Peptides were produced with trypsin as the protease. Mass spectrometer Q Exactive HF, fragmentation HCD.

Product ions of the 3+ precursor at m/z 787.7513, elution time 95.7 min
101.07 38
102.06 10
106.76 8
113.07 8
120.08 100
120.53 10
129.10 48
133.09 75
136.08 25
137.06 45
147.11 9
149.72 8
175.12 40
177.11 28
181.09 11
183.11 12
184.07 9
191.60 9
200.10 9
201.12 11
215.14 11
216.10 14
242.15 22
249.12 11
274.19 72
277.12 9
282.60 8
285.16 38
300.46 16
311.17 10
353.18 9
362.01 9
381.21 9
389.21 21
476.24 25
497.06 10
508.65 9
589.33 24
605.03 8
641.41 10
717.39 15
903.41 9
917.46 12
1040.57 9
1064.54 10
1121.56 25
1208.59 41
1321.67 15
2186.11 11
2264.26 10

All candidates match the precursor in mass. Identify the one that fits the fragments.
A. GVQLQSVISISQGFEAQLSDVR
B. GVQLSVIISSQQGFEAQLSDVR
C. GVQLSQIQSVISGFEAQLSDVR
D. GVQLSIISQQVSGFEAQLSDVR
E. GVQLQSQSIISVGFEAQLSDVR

C, namely GVQLSQIQSVISGFEAQLSDVR.

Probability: 0.99
Assignments: 175.12 [y_1]; 274.19 [y_2]; 389.21 [y_3]; 476.24 [y_4]; 589.33 [y_5]; 717.39 [y_6]; 917.46 [y_8]; 1064.54 [y_9]; 1121.56 [y_10]; 1208.59 [y_11]; 1321.67 [y_12]; 285.16 [b_3]; 1040.57 [b_10]; 381.21 [b_4-NH3]; 129.10 [a_2]; 183.11 [internal LS-H2O]; 200.10 [internal AQ]; 201.12 [internal LS]; 216.10 [internal SQ]; 242.15 [internal QL]; 249.12 [internal FE-CO]; 277.12 [internal FE]; 101.07 [imm Q]; 102.06 [imm E]; 120.08 [imm F]